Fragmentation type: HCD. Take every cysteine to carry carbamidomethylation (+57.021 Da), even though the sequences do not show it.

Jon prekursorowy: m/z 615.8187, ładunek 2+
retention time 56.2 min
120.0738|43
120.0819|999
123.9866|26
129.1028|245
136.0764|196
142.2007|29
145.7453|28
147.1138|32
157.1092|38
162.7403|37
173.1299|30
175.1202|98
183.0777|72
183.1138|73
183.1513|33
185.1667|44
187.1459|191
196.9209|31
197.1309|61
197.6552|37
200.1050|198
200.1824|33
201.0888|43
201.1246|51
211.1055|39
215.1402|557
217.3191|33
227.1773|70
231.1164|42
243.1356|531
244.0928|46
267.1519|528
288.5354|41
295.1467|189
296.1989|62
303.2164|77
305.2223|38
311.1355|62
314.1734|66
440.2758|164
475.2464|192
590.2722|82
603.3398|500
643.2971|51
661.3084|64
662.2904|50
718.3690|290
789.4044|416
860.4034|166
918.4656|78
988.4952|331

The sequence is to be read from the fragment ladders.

Neutral precursor mass: 1229.623 Da, from m/z 615.8187 at charge 2+.

Stepping through the y ions from the C-terminus, beginning from water plus a proton (19.018):
y1 147.1138: +128.0960 = K
y2 303.2164: +156.1026 = R
y3 440.2758: +137.0594 = H
y4 603.3398: +163.0640 = Y
y5 718.3690: +115.0292 = D
y6 789.4044: +71.0354 = A
y8 988.4952: +199.0908 = a gap that could be A + Q
MH+ minus the last y ion: 242.13 = a gap that could be E + L/I, or K + N

b series, reading in from the N-terminus, initial value a proton (1.007):
b2 243.1356: +242.1283 = a gap that could be E + L/I, or K + N
b3 314.1734: +71.0378 = A

Given the precursor mass, the b ion at 314.1734 and the y ion at 789.4044 break bonds that are 128.06 apart: Q

Partial sequence: [242.1283]AQADYHRK.

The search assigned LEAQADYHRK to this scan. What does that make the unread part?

LE weighs 242.127, for the gap of 242.1283.
Total: 1229.615 Da calculated, 1229.623 Da from the precursor.

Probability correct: 99%
Peak annotations: y1-H2O at 129.1028, Imm-Y at 136.0764, y1 at 147.1138, EA-H2O internal at 183.0777, AQ internal at 200.1050, EA internal at 201.0888, a2 at 215.1402, b2 at 243.1356, y2 at 303.2164, b3 at 314.1734, y3 at 440.2758, y4 at 603.3398, y5 at 718.3690, y6 at 789.4044, y8 at 988.4952